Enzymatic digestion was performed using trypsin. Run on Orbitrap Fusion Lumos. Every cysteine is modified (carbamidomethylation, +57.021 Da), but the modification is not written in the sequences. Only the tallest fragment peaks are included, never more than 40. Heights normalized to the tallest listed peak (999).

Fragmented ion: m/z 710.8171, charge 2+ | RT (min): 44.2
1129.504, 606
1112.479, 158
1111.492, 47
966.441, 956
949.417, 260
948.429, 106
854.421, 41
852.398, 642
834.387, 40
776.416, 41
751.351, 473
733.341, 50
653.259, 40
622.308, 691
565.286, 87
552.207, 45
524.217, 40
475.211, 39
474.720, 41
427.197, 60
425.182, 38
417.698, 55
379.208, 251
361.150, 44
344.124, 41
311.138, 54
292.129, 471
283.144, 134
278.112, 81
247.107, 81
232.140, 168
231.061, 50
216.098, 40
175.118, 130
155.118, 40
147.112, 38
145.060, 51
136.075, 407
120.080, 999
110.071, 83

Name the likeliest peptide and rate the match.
{"SGFYNTEGWFGR": "very high"}

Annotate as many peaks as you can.
175.118 (y1), 232.140 (y2), 379.208 (y3), 565.286 (y4), 622.308 (y5), 751.351 (y6), 852.398 (y7), 966.441 (y8), 1129.504 (y9), 145.060 (b2), 292.129 (b3), 733.341 (y6-H2O), 834.387 (y7-H2O), 417.698 (y7-H2O++), 948.429 (y8-H2O), 949.417 (y8-NH3), 474.720 (y8-H2O++), 475.211 (y8-NH3++), 1111.492 (y9-H2O), 1112.479 (y9-NH3), 552.207 (b5-NH3), 653.259 (b6-NH3), 216.098 (int. NT), 278.112 (int. YN), 283.144 (int. FY-CO), 311.138 (int. FY), 425.182 (int. FYN), 120.080 (immonium F), 136.075 (immonium Y)

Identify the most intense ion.
It is immonium F at m/z 120.080: the immonium ion of phenylalanine.

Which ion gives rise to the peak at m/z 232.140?
That peak, m/z 232.140, is y2: the last 2 residues (GR), charge 1+.

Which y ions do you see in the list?
y1, y2, y3, y4, y5, y6, y7, y8 and y9.

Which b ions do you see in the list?
b2 and b3.